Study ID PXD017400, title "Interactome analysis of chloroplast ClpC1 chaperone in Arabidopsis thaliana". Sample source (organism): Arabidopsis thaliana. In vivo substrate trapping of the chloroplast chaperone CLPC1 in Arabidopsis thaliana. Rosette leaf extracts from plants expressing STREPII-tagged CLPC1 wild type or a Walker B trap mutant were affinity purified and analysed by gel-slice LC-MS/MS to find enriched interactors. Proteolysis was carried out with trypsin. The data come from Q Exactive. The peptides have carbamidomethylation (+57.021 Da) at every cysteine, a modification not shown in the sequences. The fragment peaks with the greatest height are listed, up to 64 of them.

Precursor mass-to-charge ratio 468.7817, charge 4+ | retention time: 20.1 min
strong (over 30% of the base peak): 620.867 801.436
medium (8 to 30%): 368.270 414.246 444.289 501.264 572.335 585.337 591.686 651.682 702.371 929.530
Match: VHGKPLPTIKVEEPTVK
Confidence in the match: 90%
Mods: none | Formula: C86H146N22O24 | Calculated mass: 1871.0880 Da | Mass error: +5.2 ppm | Explained intensity: 82% | Observed mass: 1871.098 Da
Peak annotations: 620.867: y11^2 | 801.436: y7 | 414.246: y11^3 | 929.530: y8 | 444.289: y4 | 572.335: y10^2 | 702.371: y6 | 591.686: y16^3